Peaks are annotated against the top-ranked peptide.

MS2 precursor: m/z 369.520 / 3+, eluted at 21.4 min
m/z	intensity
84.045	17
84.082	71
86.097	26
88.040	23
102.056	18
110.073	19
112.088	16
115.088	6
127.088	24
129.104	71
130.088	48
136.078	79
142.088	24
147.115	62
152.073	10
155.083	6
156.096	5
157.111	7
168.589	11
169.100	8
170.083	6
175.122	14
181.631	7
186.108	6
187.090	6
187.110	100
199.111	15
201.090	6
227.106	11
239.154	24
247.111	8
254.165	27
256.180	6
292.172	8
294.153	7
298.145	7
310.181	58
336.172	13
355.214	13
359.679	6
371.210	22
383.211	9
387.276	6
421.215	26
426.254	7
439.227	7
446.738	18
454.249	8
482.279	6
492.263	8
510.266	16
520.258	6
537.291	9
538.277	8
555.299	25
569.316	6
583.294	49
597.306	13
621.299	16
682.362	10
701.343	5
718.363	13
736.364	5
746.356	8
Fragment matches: 147.115 y_1, 310.181 y_2, 439.227 y_3, 510.266 y_4, 736.364 y_6, 446.738 y_7 2+, 371.210 b_3, 186.108 b_3 2+, 597.306 b_5, 129.104 y_1-H2O, 130.088 y_1-NH3, 292.172 y_2-H2O, 421.215 y_3-H2O, 621.299 y_5-H2O, 359.679 y_6-H2O 2+, 88.040 a_1, 187.110 a_2, 569.316 a_5, 199.111 PE-CO internal, 201.090 EA internal, 227.106 PE internal, 254.165 RP internal, 256.180 VR internal, 298.145 PEA internal, 383.211 RPE internal, 454.249 RPEA internal, 482.279 VRPE internal, 84.045 imm. E-H2O, 84.082 imm. K-NH3, 102.056 imm. E, 112.088 imm. R-NH3, 136.078 imm. Y
Peptide candidates:
- DVRPEAEYK: very high
Mods: none | Molecular formula: C48H75N13O17 | Theoretical neutral mass: 1105.5404 Da | Cleavages seen: 6 of 8 | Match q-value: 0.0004 | Cleavage: one end was not made by the enzyme

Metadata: The sample comes from Arabidopsis thaliana. Peptides were generated by digestion with trypsin. Mass spectrometer Orbitrap Fusion, fragmentation HCD.